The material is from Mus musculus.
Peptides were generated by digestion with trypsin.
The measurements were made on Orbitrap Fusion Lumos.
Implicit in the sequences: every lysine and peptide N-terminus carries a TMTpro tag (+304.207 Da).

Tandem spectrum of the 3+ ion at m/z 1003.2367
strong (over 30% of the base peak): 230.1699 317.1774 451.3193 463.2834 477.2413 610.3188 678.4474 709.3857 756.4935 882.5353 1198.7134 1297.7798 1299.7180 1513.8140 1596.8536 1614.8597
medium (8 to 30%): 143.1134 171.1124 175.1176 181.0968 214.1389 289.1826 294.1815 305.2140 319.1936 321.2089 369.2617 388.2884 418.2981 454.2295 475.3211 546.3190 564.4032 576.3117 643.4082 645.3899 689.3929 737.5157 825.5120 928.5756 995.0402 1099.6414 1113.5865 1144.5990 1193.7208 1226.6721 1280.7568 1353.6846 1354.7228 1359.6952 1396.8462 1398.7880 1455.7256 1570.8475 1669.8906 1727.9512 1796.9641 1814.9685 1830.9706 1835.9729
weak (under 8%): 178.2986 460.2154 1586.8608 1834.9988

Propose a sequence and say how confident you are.
1. KFNGEDVDTISPTLGFNIK | high

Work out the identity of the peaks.
| m/z | ion |
|---|---|
| 451.3193 | y1+ |
| 1513.8140 | b8+ |
| 1299.7180 | b6+ |
| 882.5353 | y5+ |
| 1614.8597 | b9+ |
| 678.4474 | y3+ |
| 1596.8536 | b9-H2O+ |
| 564.4032 | y2+ |
| 305.2140 | whole tag |
| 1193.7208 | y8+ |
| 1280.7568 | y9+ |
| 1398.7880 | b7+ |
| 825.5120 | y4+ |
| 737.5157 | b1+ |
| 1814.9685 | b11+ |
| 1727.9512 | b10+ |
| 1796.9641 | b11-H2O+ |
| 369.2617 | b1++ |
| 171.1124 | internal LG |
| 1586.8608 | a9+ |

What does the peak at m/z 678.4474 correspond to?
The peak at m/z 678.4474 is y3+: the last 3 residues (NIK), charge 1+.

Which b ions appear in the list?
b1, b6, b7, b8, b9, b10 and b11.

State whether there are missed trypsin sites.
1 missed: after K1.

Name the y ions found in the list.
y1, y2, y3, y4, y5, y8 and y9.